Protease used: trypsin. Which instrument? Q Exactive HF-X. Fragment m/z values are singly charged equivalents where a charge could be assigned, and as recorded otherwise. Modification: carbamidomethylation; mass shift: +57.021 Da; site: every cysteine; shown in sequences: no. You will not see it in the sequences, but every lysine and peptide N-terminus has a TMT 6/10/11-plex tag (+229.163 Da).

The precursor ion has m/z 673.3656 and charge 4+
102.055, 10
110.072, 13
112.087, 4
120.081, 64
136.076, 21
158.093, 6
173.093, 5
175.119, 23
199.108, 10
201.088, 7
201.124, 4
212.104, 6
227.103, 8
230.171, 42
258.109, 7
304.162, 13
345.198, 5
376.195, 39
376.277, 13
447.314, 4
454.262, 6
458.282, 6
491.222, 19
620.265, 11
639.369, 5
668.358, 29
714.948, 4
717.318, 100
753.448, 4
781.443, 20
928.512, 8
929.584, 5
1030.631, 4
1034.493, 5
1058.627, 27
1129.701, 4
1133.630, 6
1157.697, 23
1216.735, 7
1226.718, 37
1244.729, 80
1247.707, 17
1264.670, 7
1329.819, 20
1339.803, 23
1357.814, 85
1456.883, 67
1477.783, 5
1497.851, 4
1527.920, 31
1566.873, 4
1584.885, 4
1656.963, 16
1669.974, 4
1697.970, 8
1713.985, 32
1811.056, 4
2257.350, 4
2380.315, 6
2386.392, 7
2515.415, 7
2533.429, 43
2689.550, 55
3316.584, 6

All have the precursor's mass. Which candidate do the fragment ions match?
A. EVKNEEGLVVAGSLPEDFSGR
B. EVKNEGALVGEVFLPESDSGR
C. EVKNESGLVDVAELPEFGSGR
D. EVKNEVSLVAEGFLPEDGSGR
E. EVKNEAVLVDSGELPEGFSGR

D, that is, EVKNEVSLVAEGFLPEDGSGR. For the b and y ions, the match counts are 4 for A, 5 for B, 5 for C, 16 for D and 4 for E.

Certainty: 99%
Ions assigned:
175.119 → y1+
376.195 → y4+
491.222 → y5+
620.265 → y6+
717.318 → y7+
1034.493 → y10+
458.282 → b2+
929.584 → b4+
1058.627 → b5+
1157.697 → b6+
1244.729 → b7+
1357.814 → b8+
1456.883 → b9+
1527.920 → b10+
1656.963 → b11+
1713.985 → b12+
158.093 → y1-NH3+
1226.718 → b7-H2O+
1339.803 → b8-H2O+
1030.631 → a5+
1129.701 → a6+
1216.735 → a7+
1329.819 → a8+
173.093 → AE-CO internal
199.108 → PE-CO internal
201.088 → AE internal
201.124 → SL internal
227.103 → PE internal
258.109 → AEG internal
102.055 → immonium E
112.087 → immonium R-NH3
120.081 → immonium F
230.171 → whole tag